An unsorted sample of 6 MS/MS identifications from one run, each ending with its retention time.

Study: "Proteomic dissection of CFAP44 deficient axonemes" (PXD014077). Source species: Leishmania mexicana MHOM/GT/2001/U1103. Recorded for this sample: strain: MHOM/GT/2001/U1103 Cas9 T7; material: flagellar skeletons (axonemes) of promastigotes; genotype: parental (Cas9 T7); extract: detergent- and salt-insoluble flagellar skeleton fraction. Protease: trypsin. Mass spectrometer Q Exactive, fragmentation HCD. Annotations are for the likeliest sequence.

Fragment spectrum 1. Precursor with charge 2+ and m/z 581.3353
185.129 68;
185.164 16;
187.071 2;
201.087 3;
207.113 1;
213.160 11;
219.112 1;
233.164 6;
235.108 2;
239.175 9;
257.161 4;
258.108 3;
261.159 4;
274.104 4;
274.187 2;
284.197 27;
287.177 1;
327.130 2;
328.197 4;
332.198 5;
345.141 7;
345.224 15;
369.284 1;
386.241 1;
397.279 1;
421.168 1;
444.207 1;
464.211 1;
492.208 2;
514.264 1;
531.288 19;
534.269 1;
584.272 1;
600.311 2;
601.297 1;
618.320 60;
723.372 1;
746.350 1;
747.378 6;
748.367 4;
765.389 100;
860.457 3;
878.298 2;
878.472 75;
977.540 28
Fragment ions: 274.187 y2 +VR; 345.224 y3 +A; 531.288 y5 +GE; 618.320 y6 +S; 765.389 y7 +F; 878.472 y8 +L; 977.540 y9 +V; 185.129 b2 +AL; 284.197 b3 +V; 397.279 b4 +L; 257.161 y2-17; 328.197 y3-17; 514.264 y5-17; 600.311 y6-18; 601.297 y6-17; 747.378 y7-18; 748.367 y7-17; 860.457 y8-18; 369.284 a4; 185.164 int. LV-28; 187.071 int. GE; 201.087 int. EA; 207.113 int. FS-28; 213.160 int. LV; 233.164 int. LF-28; 235.108 int. FS; 258.108 int. GEA; 261.159 int. LF; 274.104 int. SGE; 345.141 int. SGEA; 421.168 int. FSGE
Putative IDs:
1) ALVLFSGEAVR (secure, 99%)
Eluted at 56.6 min

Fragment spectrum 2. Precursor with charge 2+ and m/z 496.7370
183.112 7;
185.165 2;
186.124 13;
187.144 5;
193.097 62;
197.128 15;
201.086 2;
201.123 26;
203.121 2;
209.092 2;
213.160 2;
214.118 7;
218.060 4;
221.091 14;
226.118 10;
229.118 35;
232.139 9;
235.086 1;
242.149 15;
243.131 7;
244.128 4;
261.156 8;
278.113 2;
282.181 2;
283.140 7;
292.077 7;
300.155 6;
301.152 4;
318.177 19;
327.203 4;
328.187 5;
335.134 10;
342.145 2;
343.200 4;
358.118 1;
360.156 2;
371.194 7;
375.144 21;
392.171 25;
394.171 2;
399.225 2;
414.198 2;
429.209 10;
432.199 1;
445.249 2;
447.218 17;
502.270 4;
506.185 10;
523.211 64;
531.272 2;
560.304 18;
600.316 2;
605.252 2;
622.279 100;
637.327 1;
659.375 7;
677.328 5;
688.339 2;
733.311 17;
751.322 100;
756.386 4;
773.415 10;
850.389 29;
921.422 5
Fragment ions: 232.139 y2 +GR; 392.171 y3 +C(+57.02); 523.211 y4 +M; 622.279 y5 +V; 751.322 y6 +E; 850.389 y7 +V; 921.422 y8 +A; 242.149 b3 +AAV; 371.194 b4 +E; 375.144 y3-17; 506.185 y4-17; 605.252 y5-17; 733.311 y6-18; 343.200 a4; 201.123 int. VE-28; 218.060 int. C(+57.02)G; 229.118 int. VE; 292.077 int. MC(+57.02); 300.155 int. AVE; 328.187 int. VEV; 342.145 int. EVM-18; 360.156 int. EVM; 399.225 int. AVEV
Putative IDs:
1) AAVEVMC(+57.02)GR (secure, 99%)
Further peaks fit a co-eluting peptide: GYNVIEGNK (2+, m/z 497.25): 221.091 b2; 261.156 y2; 318.177 y3; 335.134 b3; 447.218 y4; 560.304 y5; 659.375 y6; 773.415 y7
Eluted at 26.1 min

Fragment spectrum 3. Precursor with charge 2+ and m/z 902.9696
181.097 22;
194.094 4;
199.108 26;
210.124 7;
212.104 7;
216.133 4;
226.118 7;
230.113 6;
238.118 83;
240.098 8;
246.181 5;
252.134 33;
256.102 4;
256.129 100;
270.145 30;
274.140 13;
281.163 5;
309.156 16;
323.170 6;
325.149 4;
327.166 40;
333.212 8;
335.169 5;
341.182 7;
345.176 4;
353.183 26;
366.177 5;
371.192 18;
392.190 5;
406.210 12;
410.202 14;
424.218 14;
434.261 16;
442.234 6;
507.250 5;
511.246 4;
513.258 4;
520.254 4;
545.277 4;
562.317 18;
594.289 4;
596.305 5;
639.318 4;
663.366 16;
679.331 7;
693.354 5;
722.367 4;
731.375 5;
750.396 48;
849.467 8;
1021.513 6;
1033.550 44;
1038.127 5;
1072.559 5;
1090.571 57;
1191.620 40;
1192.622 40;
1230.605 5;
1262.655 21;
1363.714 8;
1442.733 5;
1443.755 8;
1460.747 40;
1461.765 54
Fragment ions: 246.181 y2 +VK; 333.212 y3 +S; 434.261 y4 +T; 562.317 y6 +GA; 663.366 y7 +T; 750.396 y8 +S; 849.467 y9 +V; 1033.550 y11 +PS; 1090.571 y12 +G; 1191.620 y13 +T; 1262.655 y14 +A; 1363.714 y15 +T; 1460.747 y16 +P; 274.140 b3 +ATT; 345.176 b4 +A; 442.234 b5 +P; 1072.559 y12-18; 1442.733 y16-18; 722.367 y16-17^2; 256.129 b3-18; 327.166 b4-18; 424.218 b5-18; 181.097 int. PT-18; 199.108 int. PT; 212.104 int. ATG-18; 230.113 int. ATG; 252.134 int. TAP-18; 270.145 int. TAP; 341.182 int. APTA; 371.192 int. TTAP; 1192.622 y13+i
Putative IDs:
1) ATTAPTATGPSVSTGATSVK (secure, 99%)
Eluted at 27.5 min

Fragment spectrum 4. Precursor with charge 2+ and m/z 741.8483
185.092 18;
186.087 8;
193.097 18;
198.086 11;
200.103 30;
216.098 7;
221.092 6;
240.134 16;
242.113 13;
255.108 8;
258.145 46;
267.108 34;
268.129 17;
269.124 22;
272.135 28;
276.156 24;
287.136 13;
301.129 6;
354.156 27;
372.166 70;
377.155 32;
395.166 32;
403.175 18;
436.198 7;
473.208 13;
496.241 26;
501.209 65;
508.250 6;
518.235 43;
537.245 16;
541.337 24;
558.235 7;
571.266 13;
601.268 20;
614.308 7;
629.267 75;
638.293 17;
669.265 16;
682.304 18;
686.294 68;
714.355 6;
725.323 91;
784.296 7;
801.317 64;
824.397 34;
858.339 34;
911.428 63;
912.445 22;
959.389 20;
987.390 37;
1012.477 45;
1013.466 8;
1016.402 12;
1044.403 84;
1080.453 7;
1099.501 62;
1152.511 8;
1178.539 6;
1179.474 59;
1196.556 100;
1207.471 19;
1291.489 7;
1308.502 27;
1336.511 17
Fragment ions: 436.198 y3 +TC(+57.02)R; 537.245 y4 +T; 638.293 y5 +T; 725.323 y6 +S; 824.397 y7 +V; 911.428 y8 +S; 1012.477 y9 +T; 1099.501 y10 +S; 1196.556 y11 +P; 200.103 b3 +AGA; 287.136 b4 +S; 1178.539 y11-18; 269.124 b4-18; 198.086 int. GAS-18; 216.098 int. GAS
Putative IDs:
1) AGASPSTSVSTTTC(+57.02)R (secure, 99%)
Further peaks fit a co-eluting peptide: RDMPADDGEGYEK (2+, m/z 741.81): 272.135 b2; 276.156 y2; 403.175 b3; 496.241 y4; 571.266 b5; 682.304 y6; 686.294 b6; 801.317 b7; 858.339 b8; 987.390 b9; 1044.403 b10; 1080.453 y10; 1207.471 b11; 1336.511 b12
Eluted at 18.6 min

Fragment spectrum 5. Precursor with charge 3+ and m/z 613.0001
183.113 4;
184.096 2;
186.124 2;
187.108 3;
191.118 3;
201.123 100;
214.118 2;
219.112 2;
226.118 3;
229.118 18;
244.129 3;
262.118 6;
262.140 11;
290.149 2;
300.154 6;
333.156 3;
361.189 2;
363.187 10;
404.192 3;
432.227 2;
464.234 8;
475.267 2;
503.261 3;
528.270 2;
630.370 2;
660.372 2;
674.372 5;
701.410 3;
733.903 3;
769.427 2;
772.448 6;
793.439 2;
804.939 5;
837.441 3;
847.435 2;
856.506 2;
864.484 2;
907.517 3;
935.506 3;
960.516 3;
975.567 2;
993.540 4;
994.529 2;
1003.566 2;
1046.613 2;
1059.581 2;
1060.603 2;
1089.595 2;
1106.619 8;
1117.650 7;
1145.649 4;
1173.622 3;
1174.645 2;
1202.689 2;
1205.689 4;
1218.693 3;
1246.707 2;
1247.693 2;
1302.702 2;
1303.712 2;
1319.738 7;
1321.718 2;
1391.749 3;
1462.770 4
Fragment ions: 262.140 y2 +DK; 363.187 y3 +T; 464.234 y4 +T; 674.372 y6 +PL; 837.441 y7 +Y; 993.540 y8 +R; 1106.619 y9 +I; 1205.689 y10 +V; 1319.738 y11 +N; 660.372 y11^2; 733.903 y12^2 +F; 769.427 y13^2 +A; 804.939 y14^2 +A; 229.118 b2 +DI; 300.154 b3 +A; 244.129 y2-18; 1089.595 y9-17; 1302.702 y11-17; 201.123 a2; 186.124 int. NV-28; 191.118 int. AF-28; 214.118 int. NV; 219.112 int. AF; 262.118 int. FN; 290.149 int. AAF; 333.156 int. AFN; 361.189 int. FNV; 404.192 int. AAFN; 432.227 int. AFNV; 528.270 int. PLTTD; 1303.712 y11-17+i
Putative IDs:
1) DIAAFNVIRYPLTTDK (secure, 99%)
Eluted at 64.0 min

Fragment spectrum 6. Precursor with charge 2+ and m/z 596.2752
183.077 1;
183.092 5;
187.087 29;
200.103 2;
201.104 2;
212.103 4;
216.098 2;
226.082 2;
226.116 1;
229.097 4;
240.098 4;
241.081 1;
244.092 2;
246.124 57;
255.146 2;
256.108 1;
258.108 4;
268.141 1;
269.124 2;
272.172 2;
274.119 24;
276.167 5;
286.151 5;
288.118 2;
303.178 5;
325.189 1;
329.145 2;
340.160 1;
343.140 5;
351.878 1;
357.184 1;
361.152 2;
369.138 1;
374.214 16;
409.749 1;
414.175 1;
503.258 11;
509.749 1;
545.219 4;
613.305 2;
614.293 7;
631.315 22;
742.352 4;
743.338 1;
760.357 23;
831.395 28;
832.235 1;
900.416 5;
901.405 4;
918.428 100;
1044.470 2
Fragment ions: 303.178 y2 +QR; 374.214 y3 +A; 503.258 y4 +E; 631.315 y5 +Q; 760.357 y6 +E; 831.395 y7 +A; 918.428 y8 +S; 274.119 b2 +SW; 361.152 b3 +S; 286.151 y2-17; 357.184 y3-17; 613.305 y5-18; 614.293 y5-17; 742.352 y6-18; 743.338 y6-17; 900.416 y8-18; 901.405 y8-17; 256.108 b2-18; 343.140 b3-18; 414.175 b4-18; 246.124 a2; 200.103 int. AQ; 240.098 int. EQ-18; 258.108 int. EQ; 288.118 int. SAE; 329.145 int. AEQ
Putative IDs:
1) SWSAEQEAQR (secure, 99%)
Eluted at 22.3 min